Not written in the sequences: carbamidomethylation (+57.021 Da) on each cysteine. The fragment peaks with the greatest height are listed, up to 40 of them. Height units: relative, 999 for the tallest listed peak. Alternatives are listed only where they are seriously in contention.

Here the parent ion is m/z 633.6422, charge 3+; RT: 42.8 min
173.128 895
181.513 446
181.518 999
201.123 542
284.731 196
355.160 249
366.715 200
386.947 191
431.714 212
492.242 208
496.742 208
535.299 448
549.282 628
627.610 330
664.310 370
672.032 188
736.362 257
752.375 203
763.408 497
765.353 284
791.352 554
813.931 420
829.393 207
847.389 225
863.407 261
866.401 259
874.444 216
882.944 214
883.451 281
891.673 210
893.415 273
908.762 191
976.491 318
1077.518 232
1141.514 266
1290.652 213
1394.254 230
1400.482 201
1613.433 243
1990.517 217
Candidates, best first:
1. SLSTANAISSTTTDGGLM(ox)R | 90%
Mods: oxidation on M18 | Formula: C75H131N23O32S | Matched intensity: 27% | Cleavages seen: 6 of 18 | Measured neutral mass: 1897.905 Da | Order taken from the database: S1-L2, S3-I8, S9-T11, G15-R19
Fragment assignments: 173.128 a2, 201.123 b2, 549.282 y5, 664.310 y6, 765.353 y7, 866.401 y8, 1077.518 y11-CH4SO, 1141.514 y11

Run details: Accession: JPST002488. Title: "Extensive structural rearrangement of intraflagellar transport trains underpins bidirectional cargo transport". Species of origin: Chlamydomonas reinhardtii. The sample: strain: CC-4422 (dhc1b-3, mt+); genotype: dhc1b-3 temperature-sensitive dynein-2 heavy chain mutant; material: cilia; treatment: 34 °C for 10 hours, in situ DSSO cross-linking; medium: Tris-acetate-phosphate (TAP); extract: DSSO cross-linked peptides, size exclusion chromatography fraction; fraction: SEC C4. Proteolytic enzyme: trypsin. What were the spectra measured on? Orbitrap Eclipse.